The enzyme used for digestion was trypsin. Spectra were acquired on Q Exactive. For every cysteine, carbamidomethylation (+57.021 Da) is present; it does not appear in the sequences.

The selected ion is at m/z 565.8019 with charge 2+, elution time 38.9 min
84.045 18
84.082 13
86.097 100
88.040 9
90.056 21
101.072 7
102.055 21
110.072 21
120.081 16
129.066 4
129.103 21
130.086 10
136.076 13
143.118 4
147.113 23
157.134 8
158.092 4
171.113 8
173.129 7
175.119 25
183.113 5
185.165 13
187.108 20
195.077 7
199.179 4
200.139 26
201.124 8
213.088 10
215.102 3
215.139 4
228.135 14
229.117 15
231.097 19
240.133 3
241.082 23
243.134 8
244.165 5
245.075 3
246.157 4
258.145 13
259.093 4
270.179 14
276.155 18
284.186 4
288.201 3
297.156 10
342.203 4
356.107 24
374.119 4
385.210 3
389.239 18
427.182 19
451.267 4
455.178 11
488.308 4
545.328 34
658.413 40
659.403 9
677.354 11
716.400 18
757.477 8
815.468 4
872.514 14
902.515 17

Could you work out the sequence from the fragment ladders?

The precursor appears at m/z 565.8019 with charge 2+; its neutral mass is 1129.589 Da.

y series read C-terminus first; origin at water plus a proton (19.018):
y1 147.113: +128.095 = K
y2 276.155: +129.042 = E
y3 389.239: +113.084 = L/I
y4 488.308: +99.069 = V
y5 545.328: +57.020 = G
y6 658.413: +113.085 = L/I
y7 757.477: +99.064 = V
y8 872.514: +115.037 = D
Final y -> MH+: 258.08 = possibly E + E

b series, N-terminal end first, starting from the mass of a proton (1.007):
b2 259.093: +258.086 = possibly E + E
b3 374.119: +115.026 = D

Partial sequence: [gap 258.086]DVLGVLEK. Each L may be isoleucine.

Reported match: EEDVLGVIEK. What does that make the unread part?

258.086 = EE (calculated 258.085)
Peptide mass: 1129.587 Da (calculated).

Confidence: 99%
Identified fragments:
mz,ion
84.045,imm E-18
84.082,imm K-17
86.097,imm L/I
88.040,imm D
102.055,a1
129.103,y1-18
130.086,y1-17
143.118,int(LG-28)
147.113,y1
171.113,int(LG)
187.108,int(DV-28)
215.102,int(DV)
215.139,int(IE-28)
231.097,a2
241.082,b2-18
243.134,int(IE)
245.075,int(ED)
258.145,y2-18
259.093,b2
270.179,int(VLG)
276.155,y2
342.203,int(VIE)
356.107,b3-18
374.119,b3
385.210,int(DVLG)
389.239,y3
455.178,b4-18
488.308,y4
545.328,y5
658.413,y6
757.477,y7
872.514,y8